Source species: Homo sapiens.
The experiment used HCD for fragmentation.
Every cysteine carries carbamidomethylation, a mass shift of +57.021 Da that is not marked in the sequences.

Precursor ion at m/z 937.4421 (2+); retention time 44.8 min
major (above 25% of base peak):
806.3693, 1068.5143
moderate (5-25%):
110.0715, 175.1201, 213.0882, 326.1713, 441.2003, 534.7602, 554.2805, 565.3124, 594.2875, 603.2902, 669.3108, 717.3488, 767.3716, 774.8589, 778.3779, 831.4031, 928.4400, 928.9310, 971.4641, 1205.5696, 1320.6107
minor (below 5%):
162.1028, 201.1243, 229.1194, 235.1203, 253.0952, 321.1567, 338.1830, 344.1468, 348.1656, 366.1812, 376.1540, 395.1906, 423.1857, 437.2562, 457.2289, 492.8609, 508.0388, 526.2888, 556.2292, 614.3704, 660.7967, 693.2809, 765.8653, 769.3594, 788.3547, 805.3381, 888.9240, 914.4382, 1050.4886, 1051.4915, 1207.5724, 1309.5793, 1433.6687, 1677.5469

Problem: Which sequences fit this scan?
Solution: PDLDLDHPGFSDQVYR
Confidence: secure
Close rivals: nothing close

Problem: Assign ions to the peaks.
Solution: {"y1": 175.1201, "y2": 338.1830, "y3": 437.2562, "y4": 565.3124, "y6": 767.3716, "y7": 914.4382, "y8": 971.4641, "y9": 1068.5143, "y9++": 534.7602, "y10": 1205.5696, "y10++": 603.2902, "y11": 1320.6107, "y11++": 660.7967, "y12": 1433.6687, "y12++": 717.3488, "y13++": 774.8589, "y14++": 831.4031, "y15++": 888.9240, "b2": 213.0882, "b3": 326.1713, "b4": 441.2003, "b5": 554.2805, "b6": 669.3108, "b7": 806.3693, "b12": 1309.5793, "y2-NH3": 321.1567, "y9-H2O": 1050.4886, "y9-NH3": 1051.4915, "y10-H2O++": 594.2875, "y13-H2O++": 765.8653, "b4-H2O": 423.1857, "b7-H2O": 788.3547, "a5": 526.2888, "a7": 778.3779, "prec-H2O++": 928.4400, "prec-NH3++": 928.9310, "internal-DL-CO": 201.1243, "internal-DL": 229.1194, "internal-HP": 235.1203, "internal-DH": 253.0952, "internal-DLD": 344.1468, "internal-LDH": 366.1812, "internal-DLDL": 457.2289, "imm(H)": 110.0715}

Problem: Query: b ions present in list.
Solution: b2, b3, b4, b5, b6, b7 and b12.

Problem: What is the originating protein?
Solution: Tyrosine 3-monooxygenase (TH, P07101), residues 216 to 231.

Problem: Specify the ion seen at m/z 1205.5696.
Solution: m/z 1205.5696 = y10; the last 10 residues (HPGFSDQVYR), charge 1+.